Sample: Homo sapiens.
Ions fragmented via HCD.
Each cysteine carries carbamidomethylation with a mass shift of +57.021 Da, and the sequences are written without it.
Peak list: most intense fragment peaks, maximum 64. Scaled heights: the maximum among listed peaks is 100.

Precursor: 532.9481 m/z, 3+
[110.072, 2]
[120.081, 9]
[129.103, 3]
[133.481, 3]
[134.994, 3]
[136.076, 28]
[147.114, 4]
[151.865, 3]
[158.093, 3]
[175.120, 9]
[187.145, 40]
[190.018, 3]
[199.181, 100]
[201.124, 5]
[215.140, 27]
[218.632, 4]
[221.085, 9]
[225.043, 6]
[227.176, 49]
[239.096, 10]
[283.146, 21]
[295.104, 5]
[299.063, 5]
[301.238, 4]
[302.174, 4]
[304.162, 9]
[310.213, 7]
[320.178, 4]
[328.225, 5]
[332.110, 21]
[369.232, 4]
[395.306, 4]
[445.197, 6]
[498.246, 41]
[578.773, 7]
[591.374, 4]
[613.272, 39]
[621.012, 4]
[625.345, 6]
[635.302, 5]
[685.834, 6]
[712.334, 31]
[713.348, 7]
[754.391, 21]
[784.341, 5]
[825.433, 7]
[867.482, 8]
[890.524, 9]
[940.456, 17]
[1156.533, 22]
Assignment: ILTLSEDIVDGHER
Match probability: 99%
Modified residues: none
Theoretical neutral mass: 1595.8155 Da
Precursor error: +4.4 ppm
Bonds covered: 10 of 13
Species: Homo sapiens
Order not shown by the fragments: S5-E6, G11-H12
Fragment matches:
[110.072, 2] immonium H
[120.081, 9] ?
[129.103, 3] ?
[133.481, 3] ?
[134.994, 3] ?
[136.076, 28] ?
[147.114, 4] ?
[151.865, 3] ?
[158.093, 3] y1-NH3
[175.120, 9] y1
[187.145, 40] internal LT-CO
[190.018, 3] ?
[199.181, 100] a2
[201.124, 5] internal LS
[215.140, 27] internal LT
[218.632, 4] ?
[221.085, 9] ?
[225.043, 6] ?
[227.176, 49] b2
[239.096, 10] ?
[283.146, 21] ?
[295.104, 5] ?
[299.063, 5] ?
[301.238, 4] ?
[302.174, 4] internal TLS
[304.162, 9] y2
[310.213, 7] b3-H2O
[320.178, 4] ?
[328.225, 5] b3
[332.110, 21] internal SED
[369.232, 4] ?
[395.306, 4] ?
[445.197, 6] internal LSED
[498.246, 41] y4
[578.773, 7] y10 2+
[591.374, 4] ?
[613.272, 39] y5
[621.012, 4] ?
[625.345, 6] ?
[635.302, 5] y11 2+
[685.834, 6] y12 2+
[712.334, 31] y6
[713.348, 7] ?
[754.391, 21] b7-H2O
[784.341, 5] ?
[825.433, 7] y7
[867.482, 8] b8-H2O
[890.524, 9] ?
[940.456, 17] y8
[1156.533, 22] y10